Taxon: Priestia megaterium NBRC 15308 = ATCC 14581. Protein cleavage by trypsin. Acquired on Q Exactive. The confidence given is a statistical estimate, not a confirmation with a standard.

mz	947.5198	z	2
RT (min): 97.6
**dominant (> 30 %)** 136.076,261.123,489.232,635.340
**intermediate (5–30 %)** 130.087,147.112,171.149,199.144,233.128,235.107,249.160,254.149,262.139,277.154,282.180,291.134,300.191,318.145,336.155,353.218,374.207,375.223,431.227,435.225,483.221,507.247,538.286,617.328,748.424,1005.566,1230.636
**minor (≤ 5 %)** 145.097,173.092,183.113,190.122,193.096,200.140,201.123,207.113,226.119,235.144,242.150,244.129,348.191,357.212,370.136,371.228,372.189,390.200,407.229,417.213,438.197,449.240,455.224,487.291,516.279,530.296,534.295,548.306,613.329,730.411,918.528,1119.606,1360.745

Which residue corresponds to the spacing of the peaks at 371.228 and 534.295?
The gap equals 163.067 and corresponds to tyrosine (Y), which has a residue mass of 163.063.

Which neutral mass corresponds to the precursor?
The calculation (m/z − 1.00728) × 2 returns 1893.025 Da.

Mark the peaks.
* 635.340 = y5
* 261.123 = int(PY)
* 489.232 = int(PYLD)
* 136.076 = immonium Y
* 375.223 = y3
* 262.139 = y2
* 233.128 = int(PY-CO)
* 336.155 = int(TAY)
* 374.207 = int(LPY)
* 171.149 = a2
* 282.180 = b3-H2O
* 748.424 = y6
* 199.144 = b2
* 147.112 = y1
* 353.218 = b4-H2O
* 249.160 = int(YL-CO)
* 538.286 = y4
* 617.328 = y5-H2O
* 277.154 = int(YL)
* 318.145 = int(TAY-H2O)
* 435.225 = int(VTAY)
* 235.107 = int(AY)
* 1230.636 = y11-NH3
* 300.191 = b3
* 130.087 = y1-NH3
* 1005.566 = y9
* 918.528 = y8
* 183.113 = int(VT-H2O)
* 201.123 = int(VT)
* 173.092 = int(TA)
* 207.113 = int(AY-CO)
* 1119.606 = y10
* 372.189 = int(NSGL)
* 371.228 = b4
* 244.129 = y2-H2O
* 348.191 = int(AYL)
* 449.240 = int(TAYL)
* 145.097 = int(TA-CO)
* 242.150 = int(LQ)
* 534.295 = b5
* 357.212 = y3-H2O
* 730.411 = y6-H2O
* 1360.745 = y12
* 487.291 = int(LLPY)
* 516.279 = b5-H2O

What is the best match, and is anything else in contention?
- VVTAYLQNSGLLPYLDK (confidence 99%)

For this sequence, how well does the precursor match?
Theoretical m/z = 947.5197, thus error = +0.1 ppm.

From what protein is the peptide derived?
Aconitate hydratase (acnA, A0A0B6AKJ4), residues 484 to 500.